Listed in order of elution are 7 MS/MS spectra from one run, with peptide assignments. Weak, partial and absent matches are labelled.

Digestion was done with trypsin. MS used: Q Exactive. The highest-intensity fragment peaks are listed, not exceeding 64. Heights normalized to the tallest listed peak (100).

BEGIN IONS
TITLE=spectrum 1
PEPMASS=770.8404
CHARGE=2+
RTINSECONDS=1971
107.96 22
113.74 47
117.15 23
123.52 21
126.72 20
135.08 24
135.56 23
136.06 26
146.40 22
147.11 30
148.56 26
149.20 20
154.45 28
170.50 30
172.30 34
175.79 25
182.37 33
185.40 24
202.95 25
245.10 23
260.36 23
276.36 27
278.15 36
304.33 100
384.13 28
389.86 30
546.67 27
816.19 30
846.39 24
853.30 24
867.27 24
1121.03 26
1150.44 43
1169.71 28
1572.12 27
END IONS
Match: REC[+57.0215]SGDASESALMK (60%)
Fragment ions: 1150.44: b11 | 278.15: y2 | 147.11: y1

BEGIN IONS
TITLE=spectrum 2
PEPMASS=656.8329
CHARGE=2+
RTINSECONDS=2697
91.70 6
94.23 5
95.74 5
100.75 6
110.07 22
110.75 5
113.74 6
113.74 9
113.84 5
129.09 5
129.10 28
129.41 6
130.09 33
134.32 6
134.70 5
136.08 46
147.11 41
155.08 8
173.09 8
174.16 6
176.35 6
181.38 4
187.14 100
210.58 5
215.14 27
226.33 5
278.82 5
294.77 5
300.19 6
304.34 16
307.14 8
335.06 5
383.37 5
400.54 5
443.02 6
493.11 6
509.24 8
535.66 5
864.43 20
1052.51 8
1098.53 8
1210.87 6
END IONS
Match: TIYAGNAITTC[+57.0215]K (90%)
Error: +1.5 ppm | Cleavages seen: 5 of 11 | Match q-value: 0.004
Fragment ions: 187.14: a2 | 136.08: imm(Y) | 147.11: y1 | 130.09: y1-17 | 129.10: y1-18 | 215.14: b2 | 864.43: y8 | 509.24: y4 | 1098.53: y10 | 307.14: y2

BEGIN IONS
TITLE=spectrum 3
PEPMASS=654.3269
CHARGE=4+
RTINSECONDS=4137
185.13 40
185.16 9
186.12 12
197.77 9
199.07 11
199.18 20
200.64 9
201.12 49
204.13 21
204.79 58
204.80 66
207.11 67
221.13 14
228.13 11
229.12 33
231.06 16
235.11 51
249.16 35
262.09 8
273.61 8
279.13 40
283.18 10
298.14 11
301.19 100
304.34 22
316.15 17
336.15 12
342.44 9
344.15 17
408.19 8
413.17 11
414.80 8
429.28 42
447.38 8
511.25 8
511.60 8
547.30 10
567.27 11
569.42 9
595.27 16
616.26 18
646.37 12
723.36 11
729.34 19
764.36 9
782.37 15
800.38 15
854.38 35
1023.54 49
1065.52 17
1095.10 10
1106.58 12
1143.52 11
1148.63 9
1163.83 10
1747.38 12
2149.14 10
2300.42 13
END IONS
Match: GPTSASDIAIDDISFTPC[+57.0215]THVKPGK (90%)
Error: +1.5 ppm | Cleavages seen: 8 of 24 | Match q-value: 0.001
Fragment ions: 301.19: y3 | 1023.54: y9 | 429.28: y4 | 204.13: y2 | 729.34: b8 | 616.26: b7 | 344.15: IDD internal | 316.15: SDI internal | 595.27: PC[+57.0215]THV internal | 782.37: b9-18 | 800.38: b9 | 336.15: SFT internal | 186.12: y2-18 | 1106.58: y10-18 | 298.14: SDI-18 internal | 228.13: a3 | 1143.52: b12 | 723.36: PC[+57.0215]THVK internal | 283.18: y3-18

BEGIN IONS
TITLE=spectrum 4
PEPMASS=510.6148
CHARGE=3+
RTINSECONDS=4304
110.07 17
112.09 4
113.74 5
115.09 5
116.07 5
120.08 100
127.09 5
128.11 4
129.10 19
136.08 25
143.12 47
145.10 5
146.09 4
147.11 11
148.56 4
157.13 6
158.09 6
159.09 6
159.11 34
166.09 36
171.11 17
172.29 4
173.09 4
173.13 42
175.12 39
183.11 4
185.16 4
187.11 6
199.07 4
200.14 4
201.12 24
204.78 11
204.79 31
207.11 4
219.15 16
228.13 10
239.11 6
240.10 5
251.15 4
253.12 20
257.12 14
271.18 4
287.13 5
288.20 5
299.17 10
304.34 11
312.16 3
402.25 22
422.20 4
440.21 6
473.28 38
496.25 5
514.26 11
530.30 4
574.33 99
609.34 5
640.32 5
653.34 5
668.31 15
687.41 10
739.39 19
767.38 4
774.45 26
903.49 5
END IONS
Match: AVQQSLESITANIR (99%)
Error: +1.1 ppm | Cleavages seen: 11 of 13 | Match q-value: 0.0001
Fragment ions: 574.33: y5 | 143.12: a2 | 175.12: y1 | 473.28: y4 | 774.45: y7 | 402.25: y3 | 171.11: b2 | 514.26: b5 | 687.41: y6 | 299.17: b3 | 158.09: y1-17 | 288.20: y2 | 903.49: y8 | 496.25: b5-18 | 609.34: b6-18 | 287.13: TAN internal | 271.18: a3 | 112.09: imm(R-17)

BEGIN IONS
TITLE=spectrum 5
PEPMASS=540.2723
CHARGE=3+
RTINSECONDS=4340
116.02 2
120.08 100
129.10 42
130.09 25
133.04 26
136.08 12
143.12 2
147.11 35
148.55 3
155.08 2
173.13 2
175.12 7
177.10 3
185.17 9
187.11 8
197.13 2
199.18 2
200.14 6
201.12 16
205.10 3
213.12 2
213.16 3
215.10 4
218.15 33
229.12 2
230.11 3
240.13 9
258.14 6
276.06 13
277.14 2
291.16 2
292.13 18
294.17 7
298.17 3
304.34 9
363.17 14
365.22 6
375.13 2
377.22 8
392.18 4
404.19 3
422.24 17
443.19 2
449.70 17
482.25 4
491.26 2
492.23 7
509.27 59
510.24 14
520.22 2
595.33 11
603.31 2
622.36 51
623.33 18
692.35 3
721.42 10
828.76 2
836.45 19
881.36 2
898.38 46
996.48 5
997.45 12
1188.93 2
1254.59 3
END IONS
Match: HRESLC[+57.0215]DVISGFAK (99%)
Error: +1.1 ppm | Cleavages seen: 11 of 13 | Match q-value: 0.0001
Fragment ions: 120.08: imm(F) | 509.27: y5 | 622.36: y6 | 898.38: b7 | 129.10: y1-18 | 147.11: y1 | 218.15: y2 | 133.04: imm(C(cam)) | 130.09: y1-17 | 836.45: y8 | 292.13: SGF internal | 623.33: b5 | 449.70: b7(2+) | 422.24: y4 | 201.12: y2-17 | 363.17: SGFA internal | 510.24: b4 | 276.06: C[+57.0215]D internal | 997.45: b8 | 595.33: a5 | 721.42: y7 | 185.17: VI-28 internal | 240.13: ISG-18 internal | 187.11: DV-28 internal | 294.17: b2 | 492.23: b4-18 | 200.14: y2-18 | 365.22: y3 | 258.14: ISG internal | 996.48: y9 | 392.18: b6(2+) | 215.10: DV internal | 482.25: a4 | 213.16: VI internal | 205.10: GF internal | 1254.59: b11 | 177.10: GF-28 internal | 491.26: y5-18 | 375.13: C[+57.0215]DV internal | 881.36: b7-17 | 277.14: b2-17

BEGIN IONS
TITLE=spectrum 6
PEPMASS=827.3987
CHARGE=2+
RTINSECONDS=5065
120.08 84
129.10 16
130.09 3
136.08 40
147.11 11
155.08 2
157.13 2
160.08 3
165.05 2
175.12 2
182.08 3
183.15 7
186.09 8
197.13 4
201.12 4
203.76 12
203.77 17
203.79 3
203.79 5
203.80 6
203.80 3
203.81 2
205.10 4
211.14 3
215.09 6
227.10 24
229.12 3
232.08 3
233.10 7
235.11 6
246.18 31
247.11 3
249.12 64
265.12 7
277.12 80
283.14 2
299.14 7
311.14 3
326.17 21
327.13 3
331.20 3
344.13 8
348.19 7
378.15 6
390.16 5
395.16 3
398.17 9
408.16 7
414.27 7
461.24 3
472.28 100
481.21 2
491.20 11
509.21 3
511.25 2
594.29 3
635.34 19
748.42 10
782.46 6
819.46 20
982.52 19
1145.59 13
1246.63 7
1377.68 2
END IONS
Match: FEMTYYALYPEVK (99%)
Error: +1.9 ppm | Cleavages seen: 10 of 12 | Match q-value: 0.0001
Fragment ions: 472.28: y4 | 120.08: imm(F) | 277.12: b2 | 249.12: a2 | 136.08: imm(Y) | 246.18: y2 | 227.10: PE internal | 326.17: PEV internal | 819.46: y7 | 982.52: y8 | 635.34: y5 | 129.10: y1-18 | 1145.59: y9 | 147.11: y1 | 491.20: b4-18 | 748.42: y6 | 398.17: YYA internal | 265.12: TY internal | 233.10: MT internal | 299.14: YY-28 internal | 348.19: YAL internal | 1246.63: y10 | 408.16: b3 | 235.11: YA internal | 215.09: MT-18 internal | 390.16: YPE internal | 205.10: MT-28 internal | 201.12: EV-28 internal | 509.21: b4 | 130.09: y1-17 | 229.12: EV internal | 327.13: YY internal | 247.11: TY-18 internal | 1377.68: y11 | 481.21: a4 | 511.25: YYAL internal

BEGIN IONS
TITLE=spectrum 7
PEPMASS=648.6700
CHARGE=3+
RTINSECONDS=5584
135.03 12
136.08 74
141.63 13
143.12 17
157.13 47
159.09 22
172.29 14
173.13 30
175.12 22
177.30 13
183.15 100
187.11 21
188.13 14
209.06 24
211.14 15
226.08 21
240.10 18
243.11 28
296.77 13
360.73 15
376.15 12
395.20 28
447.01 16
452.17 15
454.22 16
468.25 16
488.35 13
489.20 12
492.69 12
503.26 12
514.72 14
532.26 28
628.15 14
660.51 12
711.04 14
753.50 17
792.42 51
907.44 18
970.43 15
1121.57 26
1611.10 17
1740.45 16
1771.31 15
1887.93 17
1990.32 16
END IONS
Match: NQPIQELTLDFIHGYR (90%)
Error: -1.0 ppm | Cleavages seen: 7 of 15 | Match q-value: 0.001
Fragment ions: 136.08: imm(Y) | 792.42: y6 | 243.11: b2 | 532.26: y4 | 395.20: y3 | 1121.57: y9 | 175.12: y1 | 226.08: b2-17 | 907.44: y7 | 468.25: PIQE internal | 454.22: y7(2+)